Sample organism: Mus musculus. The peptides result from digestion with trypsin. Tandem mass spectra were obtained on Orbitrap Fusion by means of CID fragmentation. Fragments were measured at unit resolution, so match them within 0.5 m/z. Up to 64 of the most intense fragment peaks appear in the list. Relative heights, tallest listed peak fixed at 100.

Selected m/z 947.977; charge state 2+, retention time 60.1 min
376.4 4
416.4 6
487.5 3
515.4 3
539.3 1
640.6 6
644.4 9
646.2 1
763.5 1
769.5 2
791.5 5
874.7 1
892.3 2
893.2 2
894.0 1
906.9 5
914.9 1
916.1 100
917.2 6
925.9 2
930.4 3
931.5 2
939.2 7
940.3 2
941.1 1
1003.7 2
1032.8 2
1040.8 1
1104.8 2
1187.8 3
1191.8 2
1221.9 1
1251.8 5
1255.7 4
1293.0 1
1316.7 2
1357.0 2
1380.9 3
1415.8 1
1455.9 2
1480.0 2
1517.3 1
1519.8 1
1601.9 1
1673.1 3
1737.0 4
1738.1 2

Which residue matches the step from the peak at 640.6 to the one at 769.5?
Observed difference: 128.9. Matching residue: glutamate (E). Residue mass: 129.0.

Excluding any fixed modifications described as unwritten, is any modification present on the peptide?
Yes, record a TMT 6/10/11-plex tag on the N-terminus, oxidation on M8 and a TMT 6/10/11-plex tag on K12.

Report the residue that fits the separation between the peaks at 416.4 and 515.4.
gap=99.0; residue=valine (V); residue mass=99.1

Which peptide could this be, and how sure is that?
- [TMT6plex]-GEVEFTSM[Oxidation]ETYK[TMT6plex]: secure, 99%

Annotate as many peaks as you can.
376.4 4 y1
416.4 6 b2
487.5 3 a3
515.4 3 b3
539.3 1 n/a
640.6 6 y3
644.4 9 b4
646.2 1 n/a
763.5 1 n/a
769.5 2 y4
791.5 5 b5
874.7 1 n/a
892.3 2 n/a
893.2 2 n/a
894.0 1 n/a
906.9 5 n/a
914.9 1 n/a
916.1 100 y5
917.2 6 y5 M+1
925.9 2 n/a
930.4 3 n/a
931.5 2 n/a
939.2 7 prec-H2O^2
940.3 2 n/a
941.1 1 n/a
1003.7 2 y6
1032.8 2 n/a
1040.8 1 n/a
1104.8 2 n/a
1187.8 3 n/a
1191.8 2 n/a
1221.9 1 n/a
1251.8 5 y8
1255.7 4 b9
1293.0 1 n/a
1316.7 2 n/a
1357.0 2 n/a
1380.9 3 y9
1415.8 1 n/a
1455.9 2 n/a
1480.0 2 y10
1517.3 1 n/a
1519.8 1 b11
1601.9 1 n/a
1673.1 3 n/a
1737.0 4 n/a
1738.1 2 n/a

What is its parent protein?
D-beta-hydroxybutyrate dehydrogenase, mitochondrial (Bdh1, Q80XN0), residues 151 to 162.

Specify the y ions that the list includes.
y1, y3, y4, y5, y6, y8, y9 and y10.